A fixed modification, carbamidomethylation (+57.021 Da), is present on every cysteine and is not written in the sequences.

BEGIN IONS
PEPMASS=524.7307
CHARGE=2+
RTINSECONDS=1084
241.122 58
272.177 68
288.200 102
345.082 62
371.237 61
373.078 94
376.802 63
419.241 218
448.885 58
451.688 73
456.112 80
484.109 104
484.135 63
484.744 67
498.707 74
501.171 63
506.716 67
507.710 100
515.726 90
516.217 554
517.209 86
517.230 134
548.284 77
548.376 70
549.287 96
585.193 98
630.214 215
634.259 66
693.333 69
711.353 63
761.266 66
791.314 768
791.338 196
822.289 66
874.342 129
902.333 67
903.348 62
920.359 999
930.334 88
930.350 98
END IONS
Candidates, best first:
  KEY[+79.9663]EMLR 99%
Elemental formula: C42H70N11O16PS
Monoisotopic mass: 1047.4460 Da
Error: +0.8 ppm
Intensity explained: 64%
Backbone bonds with an ion: 6 of 6
Order taken from the database: none
Peak identities: b2-NH3+ at 241.122, y2+ at 288.200, int EY[+79.9663]-CO at 345.082, int EY[+79.9663] at 373.078, y3+ at 419.241, b3+ at 501.171, precursor-H2O++ at 515.726, precursor-NH3++ at 516.217, y4+ at 548.284, b4+ at 630.214, b5+ at 761.266, y5+ at 791.314, b6+ at 874.342, y6-H2O+ at 902.333, y6-NH3+ at 903.348, y6+ at 920.359

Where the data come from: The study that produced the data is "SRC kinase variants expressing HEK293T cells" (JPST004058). Sampled organism(s): Homo sapiens. Conditions of this sample: strain: HEK293T; material: cell lysate; extract: TiO2 phosphopeptide enrichment. The digestion used trypsin.